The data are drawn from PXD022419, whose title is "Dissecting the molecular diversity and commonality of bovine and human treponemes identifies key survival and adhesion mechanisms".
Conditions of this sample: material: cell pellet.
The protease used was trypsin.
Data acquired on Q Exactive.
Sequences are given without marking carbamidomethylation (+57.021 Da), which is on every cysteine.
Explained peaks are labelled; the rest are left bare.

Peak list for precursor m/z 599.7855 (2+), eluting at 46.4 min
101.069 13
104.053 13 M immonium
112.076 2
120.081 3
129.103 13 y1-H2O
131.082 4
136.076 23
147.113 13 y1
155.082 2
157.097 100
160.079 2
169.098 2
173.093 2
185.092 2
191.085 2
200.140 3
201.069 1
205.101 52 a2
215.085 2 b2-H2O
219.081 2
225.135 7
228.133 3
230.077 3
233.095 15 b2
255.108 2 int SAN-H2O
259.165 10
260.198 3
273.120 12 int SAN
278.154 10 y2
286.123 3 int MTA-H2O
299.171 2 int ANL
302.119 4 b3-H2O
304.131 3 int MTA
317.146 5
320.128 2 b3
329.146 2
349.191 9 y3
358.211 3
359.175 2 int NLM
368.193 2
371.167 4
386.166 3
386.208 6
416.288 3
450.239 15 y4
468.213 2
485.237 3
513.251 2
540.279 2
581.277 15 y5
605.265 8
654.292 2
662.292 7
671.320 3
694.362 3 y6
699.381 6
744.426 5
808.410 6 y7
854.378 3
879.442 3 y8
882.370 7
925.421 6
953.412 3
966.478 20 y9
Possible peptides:
- TMSANLMTAMK, secure
Theoretical neutral mass: 1197.5556 Da
Precursor error: +0.7 ppm
Matched intensity: 45%
Bond coverage: 9 of 10
Neutral mass: 1197.556 Da
Order not fixed by the main ion series: T1-M2